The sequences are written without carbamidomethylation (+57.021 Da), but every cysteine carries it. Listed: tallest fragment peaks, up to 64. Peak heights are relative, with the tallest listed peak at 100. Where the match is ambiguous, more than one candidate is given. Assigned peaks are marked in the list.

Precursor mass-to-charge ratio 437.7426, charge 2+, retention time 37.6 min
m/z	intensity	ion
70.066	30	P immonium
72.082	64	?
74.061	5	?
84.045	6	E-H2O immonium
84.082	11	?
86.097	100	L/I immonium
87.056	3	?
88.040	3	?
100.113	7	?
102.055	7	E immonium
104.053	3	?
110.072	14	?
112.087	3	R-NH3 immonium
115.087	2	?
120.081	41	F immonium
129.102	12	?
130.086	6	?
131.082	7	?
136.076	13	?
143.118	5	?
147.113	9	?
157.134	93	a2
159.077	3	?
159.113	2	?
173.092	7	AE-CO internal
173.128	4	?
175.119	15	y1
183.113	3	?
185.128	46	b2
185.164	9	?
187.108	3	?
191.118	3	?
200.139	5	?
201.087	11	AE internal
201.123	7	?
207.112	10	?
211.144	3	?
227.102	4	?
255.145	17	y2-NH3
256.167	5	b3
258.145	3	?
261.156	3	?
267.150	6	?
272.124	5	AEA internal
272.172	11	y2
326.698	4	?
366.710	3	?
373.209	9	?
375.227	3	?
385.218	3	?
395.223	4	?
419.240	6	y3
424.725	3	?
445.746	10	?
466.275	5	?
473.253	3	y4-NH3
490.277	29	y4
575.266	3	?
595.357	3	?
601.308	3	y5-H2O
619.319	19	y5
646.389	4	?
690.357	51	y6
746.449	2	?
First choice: ALAEAFPR
Est. probability: 0.99
Not ruled out: n/a
Modified residues: none | Calculated mass: 873.4709 Da | Share of listed intensity explained: 64% | Source protein: DNA ligase (ligA, Q1D0P7) | Residues: 530-537

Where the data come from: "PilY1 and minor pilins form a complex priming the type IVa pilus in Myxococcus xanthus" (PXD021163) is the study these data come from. Sample from Myxococcus xanthus DK 1622. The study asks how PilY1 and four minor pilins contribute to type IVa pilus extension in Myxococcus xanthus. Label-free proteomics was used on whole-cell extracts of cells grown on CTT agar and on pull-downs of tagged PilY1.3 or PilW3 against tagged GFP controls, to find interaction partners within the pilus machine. Protein cleavage by trypsin. Acquisition was done on Q Exactive.